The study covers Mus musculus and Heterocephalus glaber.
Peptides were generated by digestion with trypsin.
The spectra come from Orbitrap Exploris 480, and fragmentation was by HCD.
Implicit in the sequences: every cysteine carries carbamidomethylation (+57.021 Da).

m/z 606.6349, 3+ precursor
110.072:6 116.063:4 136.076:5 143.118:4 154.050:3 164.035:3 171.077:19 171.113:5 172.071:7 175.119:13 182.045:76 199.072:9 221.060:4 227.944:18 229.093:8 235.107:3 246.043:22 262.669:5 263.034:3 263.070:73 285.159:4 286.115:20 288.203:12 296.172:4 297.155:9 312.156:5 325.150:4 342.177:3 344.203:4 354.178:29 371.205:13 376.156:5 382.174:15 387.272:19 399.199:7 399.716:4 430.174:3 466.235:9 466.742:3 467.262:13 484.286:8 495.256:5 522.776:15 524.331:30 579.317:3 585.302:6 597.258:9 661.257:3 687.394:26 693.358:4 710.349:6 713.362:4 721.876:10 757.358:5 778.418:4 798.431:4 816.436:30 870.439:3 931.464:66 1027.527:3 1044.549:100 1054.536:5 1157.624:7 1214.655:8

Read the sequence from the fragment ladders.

The precursor's neutral mass is 1816.883 Da, given m/z 606.6349 and charge 3+.

The y-ion series, read from the C-terminus, with a start of 19.018 (water plus a proton):
y1 175.119: +156.101 = R
y2 288.203: +113.084 = L/I
y3 387.272: +99.069 = V
y4 524.331: +137.059 = H
y5 687.394: +163.063 = Y
y6 816.436: +129.042 = E
y7 931.464: +115.028 = D
y8 1044.549: +113.085 = L/I
y9 1157.624: +113.075 = L/I
y10 1214.655: +57.031 = G
The whole peptide (MH+) lies 603.24 above the last y ion, matching a stretch that the mass alone does not identify

Here is the b series, read from the N-terminus and starting from a proton (1.007):
b2 263.070: +262.063 = possibly D + M(+15.99), or M + M (order not shown)
b3 376.156: +113.086 = L/I
b ion 661.257: +285.101 = a stretch that the mass alone does not identify

Joining the ladders at b 376.156 and y 1214.655: 228.09 = possibly M + P, or N + N (order not shown)

Result: [gap 262.063]L[gap 228.09]GLLDEYHVLR, incomplete where a mass is shown. Read L as L or I.

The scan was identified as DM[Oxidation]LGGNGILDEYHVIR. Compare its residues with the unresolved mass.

The gap of 262.063 is DM[Oxidation], calculated 262.062.
The gap of 228.09 is GGN, calculated 228.086.
Peptide mass: 1816.878 Da (calculated).

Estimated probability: 0.99
Fragment annotation: imm H = 110.07, imm Y = 136.08, int(LG-CO) = 143.12, int(LG) = 171.11, int(GN) = 172.07, y1 = 175.12, b2-CH4SO = 199.07, int(GGN) = 229.09, y4²⁺ = 262.67, b2 = 263.07, int(NGI) = 285.16, int(GGNG) = 286.12, y2 = 288.20, b3-CH4SO = 312.16, int(LGGN) = 342.18, y5²⁺ = 344.20, b3 = 376.16, y3 = 387.27, y6-H2O²⁺ = 399.72, int(EYH) = 430.17, y7²⁺ = 466.24, y8²⁺ = 522.78, y4 = 524.33, y9²⁺ = 579.32, prec-CH4SO³⁺ = 585.30, b7 = 661.26, y5 = 687.39, y12²⁺ = 693.36, b8-CH4SO = 710.35, y13-NH3²⁺ = 713.36, y13²⁺ = 721.88, y14²⁺ = 778.42, y6-H2O = 798.43, y6 = 816.44, y7 = 931.46, y8-NH3 = 1027.53, y8 = 1044.55, y9 = 1157.62, y10 = 1214.66